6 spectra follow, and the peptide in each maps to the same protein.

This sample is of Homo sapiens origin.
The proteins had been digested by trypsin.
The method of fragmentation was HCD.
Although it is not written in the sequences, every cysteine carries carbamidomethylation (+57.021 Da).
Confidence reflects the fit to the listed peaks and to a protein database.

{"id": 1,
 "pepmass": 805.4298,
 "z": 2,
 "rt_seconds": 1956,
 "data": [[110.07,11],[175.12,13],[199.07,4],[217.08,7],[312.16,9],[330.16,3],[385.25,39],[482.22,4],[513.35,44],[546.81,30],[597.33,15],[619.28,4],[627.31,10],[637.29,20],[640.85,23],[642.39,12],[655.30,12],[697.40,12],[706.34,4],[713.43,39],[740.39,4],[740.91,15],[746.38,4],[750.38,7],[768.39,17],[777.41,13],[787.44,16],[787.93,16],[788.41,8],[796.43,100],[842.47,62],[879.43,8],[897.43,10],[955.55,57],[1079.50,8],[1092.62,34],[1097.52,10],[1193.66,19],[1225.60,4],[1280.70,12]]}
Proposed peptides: {"Q[Deamidated]SLSTHLEAEKPLR": "secure"}
Peak labels:
- 110.07: imm(H)
- 175.12: y1
- 199.07: b2-H2O
- 217.08: b2
- 312.16: b3-H2O
- 330.16: b3
- 385.25: y3
- 513.35: y4
- 546.81: y9++
- 597.33: y10++
- 627.31: a6
- 637.29: b6-H2O
- 640.85: y11++
- 642.39: y5
- 655.30: b6
- 697.40: y12++
- 713.43: y6
- 740.39: a7
- 740.91: y13++
- 750.38: b7-H2O
- 768.39: b7
- 796.43: parent-H2O++
- 842.47: y7
- 879.43: b8-H2O
- 897.43: b8
- 955.55: y8
- 1079.50: b10-H2O
- 1092.62: y9
- 1097.52: b10
- 1193.66: y10
- 1225.60: b11
- 1280.70: y11

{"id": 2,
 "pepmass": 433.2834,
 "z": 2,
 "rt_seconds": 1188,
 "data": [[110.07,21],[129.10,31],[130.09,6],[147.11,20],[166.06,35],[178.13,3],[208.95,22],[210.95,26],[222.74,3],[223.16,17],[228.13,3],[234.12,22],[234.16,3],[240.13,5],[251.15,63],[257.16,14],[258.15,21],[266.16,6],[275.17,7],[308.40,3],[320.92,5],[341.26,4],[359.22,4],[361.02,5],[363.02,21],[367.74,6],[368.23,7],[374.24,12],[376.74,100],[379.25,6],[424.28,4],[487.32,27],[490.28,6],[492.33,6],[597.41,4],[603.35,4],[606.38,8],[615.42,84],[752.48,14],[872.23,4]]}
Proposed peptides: {"IHKLVQK": "secure"}
Peak labels:
- 110.07: imm(H)
- 129.10: y1-H2O
- 130.09: y1-NH3
- 147.11: y1
- 223.16: a2
- 228.13: int. VQ
- 251.15: b2
- 257.16: y2-H2O
- 258.15: y2-NH3
- 266.16: int. HK
- 275.17: y2
- 341.26: int. KLV
- 368.23: y6-NH3++
- 374.24: y3
- 376.74: y6++
- 379.25: b3
- 424.28: parent-H2O++
- 487.32: y4
- 492.33: b4
- 615.42: y5
- 752.48: y6

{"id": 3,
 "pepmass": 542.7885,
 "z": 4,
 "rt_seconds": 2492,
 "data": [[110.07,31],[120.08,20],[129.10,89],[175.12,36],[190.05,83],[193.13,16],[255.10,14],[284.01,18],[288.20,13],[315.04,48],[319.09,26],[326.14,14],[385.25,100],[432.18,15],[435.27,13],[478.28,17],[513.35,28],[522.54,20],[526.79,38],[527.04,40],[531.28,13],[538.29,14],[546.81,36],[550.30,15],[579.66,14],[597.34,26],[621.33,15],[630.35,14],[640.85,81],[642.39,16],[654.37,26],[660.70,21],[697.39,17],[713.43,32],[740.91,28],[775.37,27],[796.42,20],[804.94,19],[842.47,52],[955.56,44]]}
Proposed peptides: {"[Acetyl]-M[Oxidation]ELKQSLSTHLEAEKPLR": "secure"}
Peak labels:
- 110.07: imm(H)
- 175.12: y1
- 190.05: b1
- 193.13: y3++
- 255.10: b2-CH4SO
- 288.20: y2
- 319.09: b2
- 326.14: int. STH
- 385.25: y3
- 432.18: b3
- 478.28: y8++
- 513.35: y4
- 526.79: parent-CH4SO++++
- 527.04: parent-CH4SO++++ 13C
- 538.29: parent-H2O++++
- 546.81: y9++
- 579.66: y15+++
- 597.34: y10++
- 640.85: y11++
- 642.39: y5
- 697.39: y12++
- 713.43: y6
- 740.91: y13++
- 775.37: b6
- 796.42: y14-NH3++
- 804.94: y14++
- 842.47: y7
- 955.56: y8

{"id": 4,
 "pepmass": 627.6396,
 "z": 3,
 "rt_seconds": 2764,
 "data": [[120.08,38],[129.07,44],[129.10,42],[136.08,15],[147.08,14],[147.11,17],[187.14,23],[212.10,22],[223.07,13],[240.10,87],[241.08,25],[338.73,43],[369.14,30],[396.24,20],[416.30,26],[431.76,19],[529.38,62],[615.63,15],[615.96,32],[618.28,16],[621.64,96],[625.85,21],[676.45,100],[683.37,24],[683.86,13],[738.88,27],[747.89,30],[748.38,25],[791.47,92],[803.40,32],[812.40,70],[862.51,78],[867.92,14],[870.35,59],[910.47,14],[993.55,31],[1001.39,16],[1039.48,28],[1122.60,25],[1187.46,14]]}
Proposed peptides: {"EQEEDKEMADFLRIK": "secure"}
Peak labels:
- 120.08: imm(F)
- 129.10: y1-H2O
- 147.11: y1
- 240.10: b2-H2O
- 241.08: b2-NH3
- 338.73: y5++
- 369.14: b3-H2O
- 396.24: y6++
- 416.30: y3
- 431.76: y7++
- 529.38: y4
- 621.64: parent-H2O+++
- 625.85: y10++
- 676.45: y5
- 683.37: y11++
- 738.88: y12-H2O++
- 747.89: y12++
- 791.47: y6
- 803.40: y13-H2O++
- 812.40: y13++
- 862.51: y7
- 867.92: b14++
- 870.35: b7-H2O
- 993.55: y8
- 1001.39: b8-H2O
- 1122.60: y9
- 1187.46: b10-H2O

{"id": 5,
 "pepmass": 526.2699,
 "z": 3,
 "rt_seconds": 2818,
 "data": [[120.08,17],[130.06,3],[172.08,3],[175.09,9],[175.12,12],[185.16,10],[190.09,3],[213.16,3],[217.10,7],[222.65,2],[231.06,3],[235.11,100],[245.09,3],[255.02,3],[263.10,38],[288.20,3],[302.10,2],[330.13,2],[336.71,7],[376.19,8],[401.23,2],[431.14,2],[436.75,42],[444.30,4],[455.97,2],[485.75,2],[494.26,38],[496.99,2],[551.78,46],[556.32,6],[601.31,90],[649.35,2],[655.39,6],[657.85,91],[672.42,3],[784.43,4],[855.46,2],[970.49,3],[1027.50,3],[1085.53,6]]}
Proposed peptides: {"DFLVDDAEVERLR": "secure"}
Peak labels:
- 120.08: imm(F)
- 175.12: y1
- 185.16: int. LV-CO
- 213.16: int. LV
- 222.65: y3++
- 231.06: int. DD
- 235.11: a2
- 245.09: b2-H2O
- 263.10: b2
- 288.20: y2
- 302.10: int. DDA
- 330.13: int. VDD
- 336.71: y5++
- 376.19: b3
- 401.23: y6++
- 431.14: int. DDAE
- 436.75: y7++
- 444.30: y3
- 485.75: y8-NH3++
- 494.26: y8++
- 551.78: y9++
- 556.32: y4-NH3
- 601.31: y10++
- 655.39: y5-NH3
- 657.85: y11++
- 672.42: y5
- 784.43: y6-NH3
- 855.46: y7-NH3
- 970.49: y8-NH3
- 1085.53: y9-NH3

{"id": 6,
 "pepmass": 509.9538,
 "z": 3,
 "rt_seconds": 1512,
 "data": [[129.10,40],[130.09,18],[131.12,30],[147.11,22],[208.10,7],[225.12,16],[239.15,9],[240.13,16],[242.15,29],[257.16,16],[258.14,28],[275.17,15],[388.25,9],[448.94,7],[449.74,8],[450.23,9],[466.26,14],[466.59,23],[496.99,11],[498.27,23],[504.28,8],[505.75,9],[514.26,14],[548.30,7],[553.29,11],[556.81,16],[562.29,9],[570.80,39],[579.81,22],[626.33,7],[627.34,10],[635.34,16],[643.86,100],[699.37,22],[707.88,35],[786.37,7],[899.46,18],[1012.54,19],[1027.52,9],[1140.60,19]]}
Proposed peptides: {"LQKQREDELIQK": "secure"}
Peak labels:
- 129.10: y1-H2O
- 130.09: y1-NH3
- 147.11: y1
- 225.12: b2-NH3
- 242.15: b2
- 257.16: y2-H2O
- 258.14: y2-NH3
- 275.17: y2
- 388.25: y3
- 449.74: b7++
- 504.28: parent-NH3+++
- 505.75: b8-NH3++
- 514.26: b8++
- 562.29: b9-NH3++
- 570.80: b9++
- 579.81: y9++
- 627.34: b10++
- 635.34: y10-NH3++
- 643.86: y10++
- 699.37: y11-NH3++
- 707.88: y11++
- 1012.54: y8-H2O
- 1027.52: b8
- 1140.60: b9

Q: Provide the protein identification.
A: bMERB domain-containing protein 1 (BMERB1, Q96MC5).

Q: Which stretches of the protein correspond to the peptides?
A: MELKQSLSTHLEAEKPLR (1-18), QSLSTHLEAEKPLR (5-18), LQKQREDELIQK (108-119), IHKLVQK (120-126), DFLVDDAEVERLR (128-140), EQEEDKEMADFLRIK (141-155).

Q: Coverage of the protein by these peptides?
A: 32% (65 of 204 residues).